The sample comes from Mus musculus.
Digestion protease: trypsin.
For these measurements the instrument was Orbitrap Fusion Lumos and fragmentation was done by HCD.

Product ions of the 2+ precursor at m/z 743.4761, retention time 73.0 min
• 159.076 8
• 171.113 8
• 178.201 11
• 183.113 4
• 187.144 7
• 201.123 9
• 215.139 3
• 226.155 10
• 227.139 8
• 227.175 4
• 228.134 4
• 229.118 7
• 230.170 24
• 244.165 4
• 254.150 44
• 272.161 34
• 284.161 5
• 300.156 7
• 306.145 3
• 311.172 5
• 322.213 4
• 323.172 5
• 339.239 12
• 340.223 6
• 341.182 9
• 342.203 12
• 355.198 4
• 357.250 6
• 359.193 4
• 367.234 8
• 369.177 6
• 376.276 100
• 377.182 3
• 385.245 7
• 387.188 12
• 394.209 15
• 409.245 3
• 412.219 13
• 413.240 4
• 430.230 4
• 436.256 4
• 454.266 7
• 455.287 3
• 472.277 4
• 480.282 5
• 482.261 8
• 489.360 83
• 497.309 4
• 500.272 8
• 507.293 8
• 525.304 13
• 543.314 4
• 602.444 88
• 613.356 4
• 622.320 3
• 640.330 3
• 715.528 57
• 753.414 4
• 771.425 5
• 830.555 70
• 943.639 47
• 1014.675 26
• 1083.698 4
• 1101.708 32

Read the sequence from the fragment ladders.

For the precursor at m/z 743.4761 in charge state 2+, the neutral mass is 1484.938 Da.

Reading from the C-terminal end, the y series starts at water plus a proton (19.018):
y1 376.276: +357.258 = K(+229.16)
y2 489.360: +113.084 = L/I
y3 602.444: +113.084 = L/I
y4 715.528: +113.084 = L/I
y5 830.555: +115.027 = D
y6 943.639: +113.084 = L/I
y7 1014.675: +71.036 = A
y8 1101.708: +87.033 = S
From the last y ion to the whole peptide (MH+): 384.24 = a gap, left open

Here is the b series, read from the N-terminus and starting from a proton (1.007):
b2 171.113: +170.106 = a gap (could be A + V, or G + L/I, in either order)
b3 272.161: +101.048 = T
b4 385.245: +113.084 = L/I
b5 472.277: +87.032 = S
b6 543.314: +71.037 = A
b8 771.425: +228.111 = a gap (could be D + L/I, or E + V, or M + P, in either order)

Sequence with mass gaps: <170.106>TLSALDLLLK[+229.1629]. I and L are not distinguished.

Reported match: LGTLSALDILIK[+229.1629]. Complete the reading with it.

170.106: LG, 170.106 by calculation
Whole peptide: calculated 1484.938 Da, measured 1484.938.

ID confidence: very strong, 99%
Assigned peaks: 376.28 y1, 602.44 y3, 489.36 y2, 830.56 y5, 715.53 y4, 943.64 y6, 254.15 b3-H2O, 272.16 b3, 1101.71 y8, 1014.68 y7, 230.17 whole tag, 525.30 b6-H2O, 387.19 internal-SALD, 342.20 internal-LDI, 201.12 internal-LS, 159.08 internal-GT, 367.23 b4-H2O, 171.11 b2, 300.16 internal-ALD, 229.12 internal-LD, 385.25 b4, 187.14 internal-TL-CO, 454.27 b5-H2O, 357.25 a4, 771.43 b8, 183.11 internal-LS-H2O, 359.19 internal-GTLS, 472.28 b5, 543.31 b6, 753.41 b8-H2O, 227.18 internal-IL, 413.24 internal-ALDI, 1083.70 y8-H2O, 244.17 a3, 215.14 internal-TL, 455.29 internal-LDIL